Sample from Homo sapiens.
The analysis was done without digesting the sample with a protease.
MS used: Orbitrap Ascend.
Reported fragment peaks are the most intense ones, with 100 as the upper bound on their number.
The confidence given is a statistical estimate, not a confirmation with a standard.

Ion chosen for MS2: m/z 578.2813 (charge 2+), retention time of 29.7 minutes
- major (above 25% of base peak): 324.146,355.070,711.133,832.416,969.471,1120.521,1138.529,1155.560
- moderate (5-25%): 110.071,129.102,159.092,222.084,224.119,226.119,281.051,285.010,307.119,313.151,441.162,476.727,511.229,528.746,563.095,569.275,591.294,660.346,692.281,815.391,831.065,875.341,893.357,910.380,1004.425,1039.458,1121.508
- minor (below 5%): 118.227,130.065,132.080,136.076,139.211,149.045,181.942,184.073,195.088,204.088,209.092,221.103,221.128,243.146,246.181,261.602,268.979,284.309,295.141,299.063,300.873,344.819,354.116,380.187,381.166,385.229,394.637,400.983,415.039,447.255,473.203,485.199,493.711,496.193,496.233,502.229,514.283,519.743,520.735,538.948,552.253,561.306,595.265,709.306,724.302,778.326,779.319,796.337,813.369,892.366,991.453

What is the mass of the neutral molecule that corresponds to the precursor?
Computed: 1154.548 Da. Method: (m/z − 1.00728) × 2.

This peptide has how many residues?
Its length is 10 residues.

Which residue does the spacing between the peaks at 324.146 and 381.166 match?
The step is 57.020; glycine (G) has residue mass 57.021 and matches it.

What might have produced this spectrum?
1. WHGDVNSNKV [firm, 99%]

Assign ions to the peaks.
110.071  immonium H
159.092  immonium W
246.181  y2
324.146  b2
381.166  b3
447.255  y4
476.727  y9-NH3 2+
496.193  b4
511.229  b9-NH3 2+
519.743  b9 2+
561.306  y5
569.275  precursor-H2O 2+
595.265  b5
692.281  b6-NH3
709.306  b6
778.326  b7-H2O
779.319  b7-NH3
796.337  b7
815.391  y8-NH3
832.416  y8
892.366  b8-H2O
893.357  b8-NH3
910.380  b8
969.471  y9
1155.560  precursor

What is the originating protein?
Lysyl oxidase homolog 2 (LOXL2, Q9Y4K0), residues 495 to 504.

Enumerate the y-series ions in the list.
y2, y4, y5, y8 and y9.

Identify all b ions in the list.
b2, b3, b4, b5, b6, b7, b8 and b9.

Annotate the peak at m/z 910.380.
The ion b8 gives the peak at m/z 910.380; it corresponds to the first 8 residues (WHGDVNSN), charge 1+.